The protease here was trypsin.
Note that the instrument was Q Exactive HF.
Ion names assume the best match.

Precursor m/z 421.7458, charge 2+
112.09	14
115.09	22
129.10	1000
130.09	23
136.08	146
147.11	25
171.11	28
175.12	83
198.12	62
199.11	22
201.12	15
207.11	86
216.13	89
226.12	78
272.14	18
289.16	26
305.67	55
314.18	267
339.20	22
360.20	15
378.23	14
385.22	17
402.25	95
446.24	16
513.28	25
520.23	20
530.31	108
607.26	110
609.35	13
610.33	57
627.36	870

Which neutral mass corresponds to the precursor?
Neutral mass = 2 × (m/z − 1.00728) = 841.477 Da.

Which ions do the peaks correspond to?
[(175.12, "y1 +R"), (289.16, "y2 +N"), (402.25, "y3 +L"), (530.31, "y4 +Q"), (627.36, "y5 +P"), (314.18, "y5 2+"), (378.23, "y6 2+ +K"), (216.13, "b2 +SK"), (272.14, "y2-NH3"), (385.22, "y3-NH3"), (513.28, "y4-NH3"), (610.33, "y5-NH3"), (305.67, "y5-NH3 2+"), (198.12, "b2-H2O"), (199.11, "b2-NH3"), (226.12, "internal PQ"), (339.20, "internal PQL"), (112.09, "R-NH3 immonium")]

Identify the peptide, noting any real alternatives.
SKPQLNR (confident)

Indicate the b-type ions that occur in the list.
b2.

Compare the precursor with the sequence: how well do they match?
We calculate m/z 421.7458, so the error is +0.1 ppm.